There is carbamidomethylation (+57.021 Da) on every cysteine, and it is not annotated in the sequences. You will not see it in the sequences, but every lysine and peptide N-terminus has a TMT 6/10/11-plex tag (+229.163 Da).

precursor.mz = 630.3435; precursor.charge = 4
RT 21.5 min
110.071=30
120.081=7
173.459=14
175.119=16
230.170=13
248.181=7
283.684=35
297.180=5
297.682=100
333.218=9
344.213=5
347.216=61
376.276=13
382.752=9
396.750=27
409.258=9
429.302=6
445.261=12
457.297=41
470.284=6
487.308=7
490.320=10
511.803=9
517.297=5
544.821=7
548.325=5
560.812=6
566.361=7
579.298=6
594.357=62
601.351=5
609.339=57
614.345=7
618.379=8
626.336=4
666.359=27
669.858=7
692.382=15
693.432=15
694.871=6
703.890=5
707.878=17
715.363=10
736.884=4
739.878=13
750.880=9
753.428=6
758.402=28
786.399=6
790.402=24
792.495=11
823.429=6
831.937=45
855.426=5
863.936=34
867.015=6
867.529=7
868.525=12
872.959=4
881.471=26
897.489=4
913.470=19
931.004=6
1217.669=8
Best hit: NLHVVFTM[Oxidation]NPSSEGLKDR
Match probability: 0.99
Modifications: oxidation on M8
Cleavages seen: 13 of 17
Protein match: Cytoplasmic dynein 1 heavy chain 1 (DYNC1H1, Q14204)
Protein positions: 3061-3078
Residues the ladder does not order: S12-E13, G14-D17
Fragment matches:
imm. H	110.071
imm. F	120.081
y1	175.119
intact tag	230.170
b3++	297.682
b1	344.213
b4++	347.216
b5++	396.750
y5++	409.258
a2	429.302
b2	457.297
b6++	470.284
b7-H2O++	511.803
y7++	517.297
y8++	560.812
a3	566.361
b3	594.357
y9++	609.339
prec-CH4SO++++	614.345
y10++	666.359
y11-CH4SO++	707.878
y11++	739.878
y12-CH4SO++	758.402
y12++	790.402
b5	792.495
y13-CH4SO++	831.937
y13-NH3++	855.426
y13++	863.936
y14-CH4SO++	881.471
y14++	913.470
y9	1217.669

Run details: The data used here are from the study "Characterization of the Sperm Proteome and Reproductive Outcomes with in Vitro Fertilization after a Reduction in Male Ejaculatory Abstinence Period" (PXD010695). Sample source (organism): Homo sapiens. Sample conditions: material: sperm from semen; clinical group: normal. Proteolysis was carried out with trypsin. Spectra were recorded on Orbitrap Fusion using HCD fragmentation.